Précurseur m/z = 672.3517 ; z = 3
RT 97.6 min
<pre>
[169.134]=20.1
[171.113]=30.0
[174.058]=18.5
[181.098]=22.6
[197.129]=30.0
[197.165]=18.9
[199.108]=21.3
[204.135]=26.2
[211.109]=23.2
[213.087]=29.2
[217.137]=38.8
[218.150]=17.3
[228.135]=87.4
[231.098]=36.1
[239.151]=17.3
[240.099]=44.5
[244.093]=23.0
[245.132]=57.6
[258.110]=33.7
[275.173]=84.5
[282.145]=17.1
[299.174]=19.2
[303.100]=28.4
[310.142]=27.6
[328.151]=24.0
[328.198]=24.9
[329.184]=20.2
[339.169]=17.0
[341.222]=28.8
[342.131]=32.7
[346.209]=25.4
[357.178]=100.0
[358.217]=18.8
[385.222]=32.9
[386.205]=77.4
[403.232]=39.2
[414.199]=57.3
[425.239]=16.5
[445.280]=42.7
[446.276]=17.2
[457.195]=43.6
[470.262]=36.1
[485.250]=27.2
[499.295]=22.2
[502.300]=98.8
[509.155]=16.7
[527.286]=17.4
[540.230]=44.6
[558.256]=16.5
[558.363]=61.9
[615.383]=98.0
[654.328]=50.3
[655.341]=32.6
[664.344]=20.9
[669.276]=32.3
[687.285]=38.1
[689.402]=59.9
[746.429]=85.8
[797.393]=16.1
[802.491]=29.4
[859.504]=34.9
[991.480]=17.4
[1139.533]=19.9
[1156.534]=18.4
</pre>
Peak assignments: none
Assignment: no peptide assigned
Measured neutral mass: 2014.033 Da

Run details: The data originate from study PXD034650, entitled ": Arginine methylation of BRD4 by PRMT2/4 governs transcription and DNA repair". organism=Homo sapiens. Recorded for this sample: strain: HEK293T; material: Myc-BRD4 immunoprecipitate gel band; genotype: overexpression of Myc-BRD4. Proteolysis: trypsin. Fragmentation: HCD; instrument: Orbitrap Fusion Lumos.